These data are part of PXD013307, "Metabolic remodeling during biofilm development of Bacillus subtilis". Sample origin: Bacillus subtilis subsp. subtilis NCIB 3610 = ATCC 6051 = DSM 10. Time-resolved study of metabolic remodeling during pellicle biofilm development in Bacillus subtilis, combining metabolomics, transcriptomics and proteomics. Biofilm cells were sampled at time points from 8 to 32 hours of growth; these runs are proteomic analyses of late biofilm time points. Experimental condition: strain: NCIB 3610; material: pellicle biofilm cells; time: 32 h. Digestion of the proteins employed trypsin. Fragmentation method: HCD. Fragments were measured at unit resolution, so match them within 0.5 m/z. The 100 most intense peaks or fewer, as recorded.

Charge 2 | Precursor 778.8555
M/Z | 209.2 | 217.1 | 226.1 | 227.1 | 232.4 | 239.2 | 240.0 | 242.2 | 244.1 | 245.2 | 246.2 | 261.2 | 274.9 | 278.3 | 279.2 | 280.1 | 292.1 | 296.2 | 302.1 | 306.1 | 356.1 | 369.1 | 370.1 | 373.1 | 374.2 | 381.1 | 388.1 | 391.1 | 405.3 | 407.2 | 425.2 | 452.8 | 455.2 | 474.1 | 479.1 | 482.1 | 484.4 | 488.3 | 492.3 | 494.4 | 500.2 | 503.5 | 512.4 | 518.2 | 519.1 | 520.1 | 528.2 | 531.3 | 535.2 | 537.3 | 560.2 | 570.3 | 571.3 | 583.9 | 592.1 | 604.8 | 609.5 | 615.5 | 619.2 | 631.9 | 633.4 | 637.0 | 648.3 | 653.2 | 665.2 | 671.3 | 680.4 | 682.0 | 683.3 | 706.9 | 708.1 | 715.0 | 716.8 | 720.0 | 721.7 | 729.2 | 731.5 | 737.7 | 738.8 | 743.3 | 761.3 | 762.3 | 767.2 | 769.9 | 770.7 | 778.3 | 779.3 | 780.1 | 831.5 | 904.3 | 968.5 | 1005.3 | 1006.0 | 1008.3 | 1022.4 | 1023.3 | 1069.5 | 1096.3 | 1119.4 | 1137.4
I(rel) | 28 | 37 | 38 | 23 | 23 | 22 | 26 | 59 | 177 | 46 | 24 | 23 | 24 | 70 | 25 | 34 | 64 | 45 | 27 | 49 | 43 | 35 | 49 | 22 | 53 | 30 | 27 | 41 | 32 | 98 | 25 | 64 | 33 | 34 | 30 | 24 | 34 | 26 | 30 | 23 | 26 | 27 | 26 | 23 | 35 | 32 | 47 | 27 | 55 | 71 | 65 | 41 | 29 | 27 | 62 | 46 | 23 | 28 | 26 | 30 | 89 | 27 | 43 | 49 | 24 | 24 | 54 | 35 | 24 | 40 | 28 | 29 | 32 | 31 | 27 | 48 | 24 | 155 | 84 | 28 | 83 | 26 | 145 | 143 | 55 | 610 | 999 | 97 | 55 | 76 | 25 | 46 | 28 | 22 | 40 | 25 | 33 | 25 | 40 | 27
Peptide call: YQKEDDWANYPK - confident
Modifications: none
Elemental formula: C71H97N17O23
Explained intensity: 15%
Bonds covered: 6 of 11
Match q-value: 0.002
Protein match: Galactokinase (galK, P39574)
Position in protein: 85-96
Taxon: Bacillus subtilis
Precursor neutral mass: 1555.696 Da
Peaks accounted for: 226.1 y2-H2O, 244.1 y2, 292.1 b2, 407.2 y3, 531.3 b4-H2O, 592.1 y5, 633.4 y10²⁺, 761.3 b6-H2O or y6-NH3, 769.9 precursor-H2O²⁺, 1008.3 y8, 1119.4 y9-H2O, 1137.4 y9